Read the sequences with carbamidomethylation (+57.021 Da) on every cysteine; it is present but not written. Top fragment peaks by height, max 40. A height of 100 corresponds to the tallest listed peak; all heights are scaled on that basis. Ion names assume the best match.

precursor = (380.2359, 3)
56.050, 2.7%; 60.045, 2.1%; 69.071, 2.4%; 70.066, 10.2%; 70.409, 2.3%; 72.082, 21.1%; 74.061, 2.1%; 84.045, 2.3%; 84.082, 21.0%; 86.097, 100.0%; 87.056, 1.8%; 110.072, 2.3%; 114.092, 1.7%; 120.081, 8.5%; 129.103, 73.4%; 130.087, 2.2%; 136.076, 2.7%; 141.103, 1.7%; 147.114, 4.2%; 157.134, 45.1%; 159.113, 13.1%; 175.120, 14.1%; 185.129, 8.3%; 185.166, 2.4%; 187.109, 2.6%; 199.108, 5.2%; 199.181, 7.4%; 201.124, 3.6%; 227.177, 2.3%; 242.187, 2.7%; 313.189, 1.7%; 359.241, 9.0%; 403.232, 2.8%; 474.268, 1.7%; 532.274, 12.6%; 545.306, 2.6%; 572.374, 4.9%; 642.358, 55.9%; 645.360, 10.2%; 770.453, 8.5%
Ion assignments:
- 70.07: immonium P
- 84.08: immonium K-NH3
- 86.10: immonium L/I
- 157.13: a2
- 175.12: y1
- 185.13: b2
- 242.19: int. LK
- 359.24: y3
- 474.27: y4
- 545.31: y5
- 642.36: y6
- 770.45: y7
Peptide: AIALKPADIAR 0.99
Modified residues: none
Chemical formula: C51H91N15O14
Calculated monoisotopic mass: 1137.6870 Da
Precursor error: -1.0 ppm
Matched intensity: 58%
Taxon: Enterobacter cloacae

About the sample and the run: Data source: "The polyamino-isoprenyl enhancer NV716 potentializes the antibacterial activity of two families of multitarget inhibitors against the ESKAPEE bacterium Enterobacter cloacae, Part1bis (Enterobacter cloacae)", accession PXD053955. Taxonomy: Enterobacter cloacae. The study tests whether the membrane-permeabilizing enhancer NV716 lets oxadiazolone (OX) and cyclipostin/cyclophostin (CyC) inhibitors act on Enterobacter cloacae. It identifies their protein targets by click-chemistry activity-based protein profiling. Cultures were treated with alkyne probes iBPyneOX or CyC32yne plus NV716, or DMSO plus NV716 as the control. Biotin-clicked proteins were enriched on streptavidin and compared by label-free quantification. The sample: strain: ATCC 23355; material: cell lysate; extract: streptavidin enrichment of click-labelled proteins. Peptides were produced with trypsin as the protease. The peptides were measured on Q Exactive Plus. Note that fragments of known charge are reported as if singly charged.